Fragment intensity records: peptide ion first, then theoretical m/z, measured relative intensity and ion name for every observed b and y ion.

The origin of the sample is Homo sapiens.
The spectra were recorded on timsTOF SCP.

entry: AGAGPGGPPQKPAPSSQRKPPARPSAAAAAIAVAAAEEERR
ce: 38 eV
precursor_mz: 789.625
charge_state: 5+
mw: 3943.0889
peakList:
  - mz: 411.1987
    ab: 80
    ion: "b6"
  - mz: 466.2332
    ab: 100
    ion: "y8 2+"
  - mz: 468.2201
    ab: 48
    ion: "b7"
  - mz: 565.2729
    ab: 25
    ion: "b8"
  - mz: 643.3466
    ab: 75
    ion: "y12 2+"
  - mz: 789.3849
    ab: 10
    ion: "y6"
  - mz: 790.3842
    ab: 43
    ion: "b10"
  - mz: 860.4221
    ab: 48
    ion: "y7"
  - mz: 877.4632
    ab: 66
    ion: "y18 2+"
  - mz: 918.4792
    ab: 65
    ion: "b11"

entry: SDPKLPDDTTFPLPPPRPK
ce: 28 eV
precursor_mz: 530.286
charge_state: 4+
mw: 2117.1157
peakList:
  - mz: 300.1190
    ab: 87
    ion: "b3"
  - mz: 346.2161
    ab: 100
    ion: "y6 2+"
  - mz: 402.7581
    ab: 81
    ion: "y7 2+"
  - mz: 497.3195
    ab: 53
    ion: "y4"
  - mz: 575.3426
    ab: 56
    ion: "y10 2+"
  - mz: 594.3722
    ab: 15
    ion: "y5"
  - mz: 691.4250
    ab: 54
    ion: "y6"
  - mz: 811.4091
    ab: 53
    ion: "b15 2+"
  - mz: 868.4047
    ab: 71
    ion: "b8"
  - mz: 901.5618
    ab: 36
    ion: "y8"
  - mz: 1217.5685
    ab: 16
    ion: "b11"

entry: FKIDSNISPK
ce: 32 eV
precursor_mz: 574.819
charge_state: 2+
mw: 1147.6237
peakList:
  - mz: 244.1656
    ab: 58
    ion: "y2"
  - mz: 276.1707
    ab: 100
    ion: "b2"
  - mz: 331.1976
    ab: 12
    ion: "y3"
  - mz: 389.2547
    ab: 71
    ion: "b3"
  - mz: 444.2816
    ab: 46
    ion: "y4"
  - mz: 504.2816
    ab: 39
    ion: "b4"
  - mz: 558.3246
    ab: 7
    ion: "y5"
  - mz: 645.3566
    ab: 52
    ion: "y6"
  - mz: 705.3566
    ab: 40
    ion: "b6"
  - mz: 760.3835
    ab: 49
    ion: "y7"
  - mz: 818.4407
    ab: 33
    ion: "b7"
  - mz: 873.4677
    ab: 71
    ion: "y8"
  - mz: 905.4727
    ab: 11
    ion: "b8"
  - mz: 1001.5626
    ab: 39
    ion: "y9"

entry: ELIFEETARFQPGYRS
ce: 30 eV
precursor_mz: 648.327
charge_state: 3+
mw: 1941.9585
peakList:
  - mz: 243.1339
    ab: 23
    ion: "b2"
  - mz: 290.1479
    ab: 65
    ion: "y5 2+"
  - mz: 356.2180
    ab: 32
    ion: "b3"
  - mz: 505.7620
    ab: 34
    ion: "y8 2+"
  - mz: 541.2805
    ab: 54
    ion: "y9 2+"
  - mz: 579.2885
    ab: 31
    ion: "y5"
  - mz: 591.8044
    ab: 35
    ion: "y10 2+"
  - mz: 632.3290
    ab: 29
    ion: "b5"
  - mz: 656.3256
    ab: 43
    ion: "y11 2+"
  - mz: 707.3471
    ab: 36
    ion: "y6"
  - mz: 720.8469
    ab: 99
    ion: "y12 2+"
  - mz: 794.3812
    ab: 100
    ion: "y13 2+"
  - mz: 850.9232
    ab: 39
    ion: "y14 2+"
  - mz: 854.4155
    ab: 4
    ion: "y7"
  - mz: 907.4652
    ab: 80
    ion: "y15 2+"

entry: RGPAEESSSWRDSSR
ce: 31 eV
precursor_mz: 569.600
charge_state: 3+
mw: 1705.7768
peakList:
  - mz: 256.1348
    ab: 58
    ion: "b5 2+"
  - mz: 349.1830
    ab: 33
    ion: "y3"
  - mz: 382.2197
    ab: 24
    ion: "b4"
  - mz: 464.2100
    ab: 13
    ion: "y4"
  - mz: 511.2623
    ab: 34
    ion: "b5"
  - mz: 534.2469
    ab: 48
    ion: "y9 2+"
  - mz: 544.2438
    ab: 67
    ion: "b10 2+"
  - mz: 598.7682
    ab: 43
    ion: "y10 2+"
  - mz: 640.3049
    ab: 48
    ion: "b6"
  - mz: 679.8078
    ab: 47
    ion: "b12 2+"
  - mz: 723.3239
    ab: 37
    ion: "b13 2+"
  - mz: 727.3369
    ab: 49
    ion: "b7"
  - mz: 766.8398
    ab: 19
    ion: "b14 2+"
  - mz: 775.8452
    ab: 100
    ion: "y14 2+"
  - mz: 814.3690
    ab: 52
    ion: "b8"
  - mz: 901.4010
    ab: 30
    ion: "b9"
  - mz: 1067.4865
    ab: 22
    ion: "y9"
  - mz: 1087.4803
    ab: 30
    ion: "b10"

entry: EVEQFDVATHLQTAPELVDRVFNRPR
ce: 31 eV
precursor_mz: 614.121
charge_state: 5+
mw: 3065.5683
peakList:
  - mz: 229.1183
    ab: 6
    ion: "b2"
  - mz: 472.7805
    ab: 100
    ion: "y7 2+"
  - mz: 486.2195
    ab: 55
    ion: "b4"
  - mz: 579.8282
    ab: 59
    ion: "y9 2+"
  - mz: 633.2878
    ab: 40
    ion: "b5"
  - mz: 689.3842
    ab: 83
    ion: "y5"
  - mz: 748.3148
    ab: 35
    ion: "b6"
  - mz: 749.4178
    ab: 55
    ion: "y12 2+"
  - mz: 784.9364
    ab: 80
    ion: "y13 2+"
  - mz: 788.4526
    ab: 37
    ion: "y6"
  - mz: 835.4603
    ab: 50
    ion: "y14 2+"
  - mz: 956.0316
    ab: 52
    ion: "y16 2+"